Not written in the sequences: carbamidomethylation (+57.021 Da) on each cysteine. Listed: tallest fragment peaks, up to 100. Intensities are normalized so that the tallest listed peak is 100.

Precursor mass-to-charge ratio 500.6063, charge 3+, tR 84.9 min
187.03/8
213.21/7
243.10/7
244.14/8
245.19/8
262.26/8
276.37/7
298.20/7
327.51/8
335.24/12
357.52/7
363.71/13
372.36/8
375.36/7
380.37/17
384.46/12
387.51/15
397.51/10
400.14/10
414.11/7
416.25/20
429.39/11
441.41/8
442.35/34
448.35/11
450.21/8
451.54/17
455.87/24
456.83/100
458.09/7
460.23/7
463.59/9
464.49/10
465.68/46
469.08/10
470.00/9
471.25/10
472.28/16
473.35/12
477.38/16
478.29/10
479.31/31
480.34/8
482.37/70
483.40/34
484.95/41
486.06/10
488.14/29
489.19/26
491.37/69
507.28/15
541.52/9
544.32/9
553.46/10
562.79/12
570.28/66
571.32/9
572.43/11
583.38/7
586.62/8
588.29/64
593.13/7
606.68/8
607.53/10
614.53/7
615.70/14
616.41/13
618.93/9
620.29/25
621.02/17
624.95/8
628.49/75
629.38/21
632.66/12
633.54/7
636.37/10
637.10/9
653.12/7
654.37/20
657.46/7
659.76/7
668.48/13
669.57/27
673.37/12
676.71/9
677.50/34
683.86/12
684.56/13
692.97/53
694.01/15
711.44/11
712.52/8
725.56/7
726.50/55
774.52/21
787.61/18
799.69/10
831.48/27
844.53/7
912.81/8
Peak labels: 456.83: y8^2+, 570.28: y5, 588.29: b5, 726.50: y7, 465.68: b8^2+, 677.50: b12^2+, 442.35: y4, 669.57: y6, 831.48: b7, 774.52: b6, 416.25: b7^2+, 363.71: y7^2+, 562.79: y10^2+, 335.24: y6^2+, 471.25: b4-H2O, 571.32: y5 isotope, 606.68: y11^2+
Candidates, best first:
- QCSIVWGVQPVVK, 99%
Chemical formula: C68H110N18O18S
Calculated mass: 1498.7966 Da
Intensity explained: 31%
Cleavages seen: 8 of 12
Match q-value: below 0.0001
Protein: Pyruvate kinase (pyk, Q99TG5)
Position in protein: 409-421
Organism: Staphylococcus aureus
Order taken from the database: Q1-C2, I4-V5, P10-V12

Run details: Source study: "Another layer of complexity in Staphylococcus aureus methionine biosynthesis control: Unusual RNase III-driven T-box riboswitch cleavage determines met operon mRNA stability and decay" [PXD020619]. The specimen is from Staphylococcus aureus subsp. aureus str. Newman. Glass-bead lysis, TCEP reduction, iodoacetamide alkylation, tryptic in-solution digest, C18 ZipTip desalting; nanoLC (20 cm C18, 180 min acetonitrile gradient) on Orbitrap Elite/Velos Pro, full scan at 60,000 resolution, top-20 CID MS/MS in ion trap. The protease here was trypsin. Fragmentation by CID. Fragment masses are of low resolution, good to about 0.5 m/z.